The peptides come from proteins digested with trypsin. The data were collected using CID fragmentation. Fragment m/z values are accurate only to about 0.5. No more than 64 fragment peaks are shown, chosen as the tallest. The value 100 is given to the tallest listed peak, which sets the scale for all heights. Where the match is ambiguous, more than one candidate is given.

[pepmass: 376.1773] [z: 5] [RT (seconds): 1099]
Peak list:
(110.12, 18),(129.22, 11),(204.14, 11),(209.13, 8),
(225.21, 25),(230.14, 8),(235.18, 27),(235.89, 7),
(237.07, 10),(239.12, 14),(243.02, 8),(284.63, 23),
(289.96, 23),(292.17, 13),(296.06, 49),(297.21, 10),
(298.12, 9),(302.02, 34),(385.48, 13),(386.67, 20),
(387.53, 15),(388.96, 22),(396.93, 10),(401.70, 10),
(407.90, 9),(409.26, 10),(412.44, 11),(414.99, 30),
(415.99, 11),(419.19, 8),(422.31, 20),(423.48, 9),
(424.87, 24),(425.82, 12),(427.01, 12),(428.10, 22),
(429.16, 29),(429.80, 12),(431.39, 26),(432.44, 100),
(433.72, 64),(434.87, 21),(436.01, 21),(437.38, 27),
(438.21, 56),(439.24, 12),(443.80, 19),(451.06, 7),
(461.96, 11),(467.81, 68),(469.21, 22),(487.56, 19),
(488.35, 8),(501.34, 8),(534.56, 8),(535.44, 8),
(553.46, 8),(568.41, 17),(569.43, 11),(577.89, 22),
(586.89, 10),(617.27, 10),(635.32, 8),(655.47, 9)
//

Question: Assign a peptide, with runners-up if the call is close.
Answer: HSDHSAHNQSAHVHGAGK [0.99]

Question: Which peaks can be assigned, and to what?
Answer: {"204.14": "y2", "469.21": "y5", "568.41": "y6", "432.44": "y9++", "553.46": "y11++", "414.99": "y12+++", "467.81": "y14+++", "225.21": "b2", "635.32": "b6", "443.80": "b8++", "586.89": "b11++", "655.47": "b12++", "451.06": "y5-H2O", "617.27": "b6-H2O", "110.12": "imm. H"}